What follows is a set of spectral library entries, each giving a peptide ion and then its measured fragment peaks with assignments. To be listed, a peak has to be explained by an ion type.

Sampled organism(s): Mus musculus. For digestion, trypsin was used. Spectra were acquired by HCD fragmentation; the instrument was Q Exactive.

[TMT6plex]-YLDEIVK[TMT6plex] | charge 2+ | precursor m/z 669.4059
• 102.055 — 48 imm E;
• 136.075 — 72 imm Y;
• 230.170 — 999 cleaved tag;
• 358.160 — 43 internal LDE;
• 365.238 — 106 a1;
• 376.275 — 375 y1;
• 393.232 — 198 b1;
• 475.343 — 132 y2;
• 478.322 — 36 a2;
• 506.318 — 104 b2;
• 588.427 — 70 y3;
• 621.343 — 252 b3;
• 717.469 — 116 y4;
• 722.390 — 50 a4;
• 750.385 — 231 b4;
• 832.496 — 72 y5;
• 835.475 — 39 a5;
• 863.469 — 122 b5;
• 945.581 — 67 y6;
• 962.539 — 69 b6
Reliability: almost certain

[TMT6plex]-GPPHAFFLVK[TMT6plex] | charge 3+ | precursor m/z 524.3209
• 110.071 — 813 imm H;
• 120.081 — 999 imm F;
• 230.170 — 750 cleaved tag;
• 287.191 — 214 b1;
• 309.681 — 670 b4^2+;
• 345.199 — 363 b5^2+;
• 376.275 — 656 y1;
• 384.243 — 258 b2;
• 418.733 — 65 b6^2+;
• 433.269 — 90 y5-NH3^2+;
• 453.301 — 58 a3;
• 475.343 — 255 y2;
• 481.296 — 62 b3;
• 588.427 — 148 y3;
• 618.357 — 55 b4;
• 735.495 — 93 y4
Reliability: almost certain

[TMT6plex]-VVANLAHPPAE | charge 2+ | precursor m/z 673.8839
• 110.071 — 880 imm H;
• 141.102 — 91 internal PA-CO;
• 169.097 — 252 internal PA;
• 195.113 — 97 internal PP;
• 219.097 — 82 y2;
• 230.170 — 687 cleaved tag;
• 235.118 — 90 internal HP;
• 266.149 — 88 internal PPA;
• 301.243 — 101 a1;
• 316.150 — 510 y3;
• 329.238 — 197 b1;
• 413.202 — 999 y4;
• 428.306 — 189 b2;
• 499.343 — 122 b3;
• 613.386 — 494 b4;
• 698.476 — 94 a5;
• 726.469 — 520 b5;
• 797.506 — 634 b6;
• 906.570 — 80 a7;
• 934.562 — 50 b7
Reliability: almost certain

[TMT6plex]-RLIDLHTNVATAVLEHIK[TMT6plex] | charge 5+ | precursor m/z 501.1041
• 110.071 — 999 imm H;
• 173.092 — 142 internal AT;
• 223.155 — 89 internal LH-CO;
• 230.170 — 246 cleaved tag;
• 251.150 — 84 internal LH;
• 272.160 — 99 internal VAT;
• 313.712 — 257 y3^2+;
• 326.540 — 156 b6^3+;
• 360.223 — 113 b7^3+;
• 364.236 — 610 b4^2+;
• 376.275 — 800 y1;
• 398.237 — 262 b8^3+;
• 420.777 — 227 b5^2+;
• 431.260 — 87 b9^3+;
• 434.775 — 90 y5^2+;
• 489.306 — 313 b6^2+;
• 489.358 — 567 y2;
• 530.826 — 106 b7-H2O^2+;
• 570.351 — 80 y8^2+;
• 596.852 — 217 b8^2+;
• 626.417 — 260 y3;
• 723.424 — 76 b11-H2O^2+;
• 727.465 — 146 b4;
• 755.459 — 153 y4;
• 868.543 — 108 y5
Reliability: almost certain